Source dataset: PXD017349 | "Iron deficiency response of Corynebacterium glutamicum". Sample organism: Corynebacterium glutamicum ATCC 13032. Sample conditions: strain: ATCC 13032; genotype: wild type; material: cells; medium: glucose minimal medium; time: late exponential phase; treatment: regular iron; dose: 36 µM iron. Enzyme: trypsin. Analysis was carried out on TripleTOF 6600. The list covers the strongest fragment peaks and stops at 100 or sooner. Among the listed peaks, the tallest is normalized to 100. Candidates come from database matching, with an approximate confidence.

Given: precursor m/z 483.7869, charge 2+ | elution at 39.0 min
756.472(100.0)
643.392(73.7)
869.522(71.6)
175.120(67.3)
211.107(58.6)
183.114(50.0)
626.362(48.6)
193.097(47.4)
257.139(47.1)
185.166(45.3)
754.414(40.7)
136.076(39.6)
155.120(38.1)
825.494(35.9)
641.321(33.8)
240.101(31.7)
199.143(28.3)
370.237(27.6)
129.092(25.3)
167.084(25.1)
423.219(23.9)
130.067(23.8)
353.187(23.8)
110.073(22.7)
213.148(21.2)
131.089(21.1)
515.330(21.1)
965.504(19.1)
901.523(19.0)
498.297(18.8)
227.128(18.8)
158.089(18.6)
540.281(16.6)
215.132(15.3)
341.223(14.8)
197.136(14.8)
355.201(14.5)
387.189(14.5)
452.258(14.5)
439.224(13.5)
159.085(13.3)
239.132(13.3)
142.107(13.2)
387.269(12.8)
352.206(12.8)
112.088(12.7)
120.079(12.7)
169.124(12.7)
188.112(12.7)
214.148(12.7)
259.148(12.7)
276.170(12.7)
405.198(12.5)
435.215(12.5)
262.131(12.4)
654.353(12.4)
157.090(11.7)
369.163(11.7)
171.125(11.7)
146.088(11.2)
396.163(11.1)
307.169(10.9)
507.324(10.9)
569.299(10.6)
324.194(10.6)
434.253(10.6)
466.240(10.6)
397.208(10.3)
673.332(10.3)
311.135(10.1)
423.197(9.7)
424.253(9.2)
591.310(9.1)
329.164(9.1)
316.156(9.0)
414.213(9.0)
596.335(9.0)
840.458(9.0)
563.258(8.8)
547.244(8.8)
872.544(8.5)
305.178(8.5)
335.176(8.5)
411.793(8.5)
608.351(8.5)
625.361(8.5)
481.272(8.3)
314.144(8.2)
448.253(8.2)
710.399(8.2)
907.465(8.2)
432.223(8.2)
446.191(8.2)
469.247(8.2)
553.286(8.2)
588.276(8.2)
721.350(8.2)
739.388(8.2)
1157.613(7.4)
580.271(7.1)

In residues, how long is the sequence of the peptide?
8 amino acid residues.

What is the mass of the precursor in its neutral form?
Using (m/z − 1.00728) × 2, the mass is 965.559 Da.

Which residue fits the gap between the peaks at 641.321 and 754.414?
The observed gap, 113.093, agrees with the residue mass of leucine or isoleucine (L/I), 113.084.

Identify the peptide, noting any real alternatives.
- VLLTTYTR	secure, 99%

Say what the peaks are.
immonium R-NH3 112.088, immonium Y 136.076, y(1) 175.120, a(2) 185.166, y(4)-NH3 2+ 262.131, y(2) 276.170, y(7) 2+ 434.253, y(4) 540.281, y(5) 641.321, y(6) 754.414

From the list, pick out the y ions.
y1, y2, y4, y5, y6 and y7.

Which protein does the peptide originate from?
DNA 3'-5' helicase (Cgl0735, Q8NSE1), residues 83 to 90.

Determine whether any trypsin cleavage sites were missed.
It has none.

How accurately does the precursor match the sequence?
The theoretical m/z is 483.7846, which gives an error of +4.8 ppm.